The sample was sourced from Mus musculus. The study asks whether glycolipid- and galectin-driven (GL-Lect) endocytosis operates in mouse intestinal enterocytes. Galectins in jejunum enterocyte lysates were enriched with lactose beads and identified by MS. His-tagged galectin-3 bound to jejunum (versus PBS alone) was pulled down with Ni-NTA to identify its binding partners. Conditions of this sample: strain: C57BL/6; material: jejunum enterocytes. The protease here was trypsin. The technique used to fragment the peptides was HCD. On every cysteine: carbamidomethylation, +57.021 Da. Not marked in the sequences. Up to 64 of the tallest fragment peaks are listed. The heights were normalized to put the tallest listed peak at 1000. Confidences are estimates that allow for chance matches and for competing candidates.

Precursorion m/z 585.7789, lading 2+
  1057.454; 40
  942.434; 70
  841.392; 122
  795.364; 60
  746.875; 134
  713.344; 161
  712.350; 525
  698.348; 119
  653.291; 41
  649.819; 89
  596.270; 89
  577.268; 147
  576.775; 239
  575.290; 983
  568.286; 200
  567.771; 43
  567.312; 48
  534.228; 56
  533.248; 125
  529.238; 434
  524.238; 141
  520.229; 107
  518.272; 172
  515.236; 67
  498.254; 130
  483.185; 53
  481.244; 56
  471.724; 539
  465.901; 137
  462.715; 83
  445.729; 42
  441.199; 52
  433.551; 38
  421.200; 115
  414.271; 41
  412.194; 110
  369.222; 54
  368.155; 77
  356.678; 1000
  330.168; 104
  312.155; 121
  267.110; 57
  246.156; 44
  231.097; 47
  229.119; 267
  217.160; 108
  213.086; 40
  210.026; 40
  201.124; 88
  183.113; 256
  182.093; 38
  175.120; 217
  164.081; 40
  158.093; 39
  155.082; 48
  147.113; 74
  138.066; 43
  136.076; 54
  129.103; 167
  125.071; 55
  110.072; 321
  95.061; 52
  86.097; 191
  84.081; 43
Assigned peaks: 86.097 (imm. L/I), 110.072 (imm. H), 158.093 (y_1-17), 175.120 (y_1), 201.124 (a_2), 213.086 (int TE-18), 229.119 (b_2), 231.097 (int TE), 246.156 (y_2), 267.110 (int EH), 312.155 (b_3-18), 330.168 (b_3), 356.678 (y_7^2), 368.155 (int TEH), 412.194 (y_8-18^2), 421.200 (y_8^2), 441.199 (b_4-18), 462.715 (y_9-18^2), 471.724 (y_9^2), 483.185 (int DTEH), 518.272 (y_5), 520.229 (y_10-18^2), 529.238 (y_10^2), 575.290 (y_6), 576.775 (p-18^2), 577.268 (p-17^2), 596.270 (b_5), 653.291 (b_6), 712.350 (y_7), 841.392 (y_8), 942.434 (y_9)
Likeliest peptide: IDTEHGGSQAR (99%)
Modified residues: none | Formula: C46H75N17O19 | Share of listed intensity explained: 70% | Backbone bonds with an ion: 8 of 10 | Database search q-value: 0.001 | Source protein: Protein transport protein Sec23A (Sec23a, Q01405) | Protein positions: 706-716 | Protein's organism: Mus musculus | Precursor neutral mass: 1169.543 Da | Stretches of unproven order: G7-Q9